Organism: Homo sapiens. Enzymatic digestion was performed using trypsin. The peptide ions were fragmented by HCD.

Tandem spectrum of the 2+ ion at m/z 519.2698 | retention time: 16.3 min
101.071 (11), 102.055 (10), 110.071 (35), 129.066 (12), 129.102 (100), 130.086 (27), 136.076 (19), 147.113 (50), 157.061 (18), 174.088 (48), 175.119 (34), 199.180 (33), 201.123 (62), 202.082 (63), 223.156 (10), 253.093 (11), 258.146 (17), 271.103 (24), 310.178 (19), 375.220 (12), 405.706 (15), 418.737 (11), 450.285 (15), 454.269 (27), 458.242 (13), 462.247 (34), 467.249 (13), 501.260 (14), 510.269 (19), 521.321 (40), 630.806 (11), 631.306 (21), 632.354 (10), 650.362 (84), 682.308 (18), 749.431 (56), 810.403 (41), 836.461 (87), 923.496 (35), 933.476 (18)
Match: NSSVEAFKR (confident)
Molecular formula: C44H72N14O15
Calculated mass: 1036.5302 Da
Precursor mass error: -4.9 ppm
Share of listed intensity explained: 49%
Protein: Endothelin-converting enzyme 1 (ECE1, P42892)
Species: Homo sapiens
Neutral mass: 1036.525 Da
Order taken from the database: F7-K8
Peak identities: 102.055 (imm E); 174.088 (a2); 175.119 (y1); 202.082 (b2); 271.103 (b3-H2O); 375.220 (y6++); 418.737 (y7++); 450.285 (y3); 462.247 (y8++); 510.269 (parent-H2O++); 521.321 (y4); 632.354 (y5-H2O); 650.362 (y5); 749.431 (y6); 836.461 (y7); 923.496 (y8)